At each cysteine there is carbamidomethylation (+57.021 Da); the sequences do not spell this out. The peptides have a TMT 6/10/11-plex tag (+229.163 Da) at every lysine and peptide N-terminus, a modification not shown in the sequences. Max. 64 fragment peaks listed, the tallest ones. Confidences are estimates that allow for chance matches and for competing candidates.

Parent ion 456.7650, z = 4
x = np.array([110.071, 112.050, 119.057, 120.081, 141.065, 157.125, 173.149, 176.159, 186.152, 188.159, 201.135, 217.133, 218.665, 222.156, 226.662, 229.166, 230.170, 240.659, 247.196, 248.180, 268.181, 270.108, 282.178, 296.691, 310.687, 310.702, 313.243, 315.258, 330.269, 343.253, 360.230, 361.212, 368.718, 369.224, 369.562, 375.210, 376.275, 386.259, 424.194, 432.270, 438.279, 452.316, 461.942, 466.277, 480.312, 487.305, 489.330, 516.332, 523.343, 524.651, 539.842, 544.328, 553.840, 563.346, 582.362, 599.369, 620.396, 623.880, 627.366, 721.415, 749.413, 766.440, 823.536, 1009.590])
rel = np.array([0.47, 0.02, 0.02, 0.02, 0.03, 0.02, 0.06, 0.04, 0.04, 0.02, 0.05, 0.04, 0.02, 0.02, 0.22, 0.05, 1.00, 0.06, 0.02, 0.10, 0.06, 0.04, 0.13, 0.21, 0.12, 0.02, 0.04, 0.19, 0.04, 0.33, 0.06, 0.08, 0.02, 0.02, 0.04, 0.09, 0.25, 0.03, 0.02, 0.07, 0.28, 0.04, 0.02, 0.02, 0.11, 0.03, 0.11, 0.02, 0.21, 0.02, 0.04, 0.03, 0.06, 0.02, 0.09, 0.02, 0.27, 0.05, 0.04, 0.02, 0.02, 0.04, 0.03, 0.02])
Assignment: IHT[+79.9663]GEKPFK (50%); LHT[+79.9663]GEKPFK (50%)
These differ only by I and L, which have the same mass.
Precursor neutral mass: 1823.031 Da
Peak labels, taking the likeliest candidate:
* 110.071 = immonium H
* 120.081 = immonium F
* 230.170 = intact tag
* 240.659 = b2++
* 282.178 = b3-H3PO4++
* 310.687 = b4-H3PO4++
* 310.702 = y3++
* 315.258 = a1
* 343.253 = b1
* 375.210 = b5-H3PO4++
* 376.275 = y1
* 424.194 = b5++
* 432.270 = p-H3PO4++++
* 452.316 = a2
* 480.312 = b2
* 487.305 = EK internal
* 489.330 = y4++
* 523.343 = y2
* 544.328 = GEK internal
* 553.840 = b6-H3PO4++
* 563.346 = b3-H3PO4
* 582.362 = y6++
* 620.396 = y3
* 623.880 = y7-H3PO4++
* 749.413 = b5-H3PO4

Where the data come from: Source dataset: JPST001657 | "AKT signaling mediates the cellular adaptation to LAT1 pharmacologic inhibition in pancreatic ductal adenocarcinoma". Taxonomy: Homo sapiens. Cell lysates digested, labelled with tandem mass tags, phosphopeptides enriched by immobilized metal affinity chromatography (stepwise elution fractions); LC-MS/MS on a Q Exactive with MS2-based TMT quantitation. The protease used was trypsin. Mass spectrometer: Q Exactive.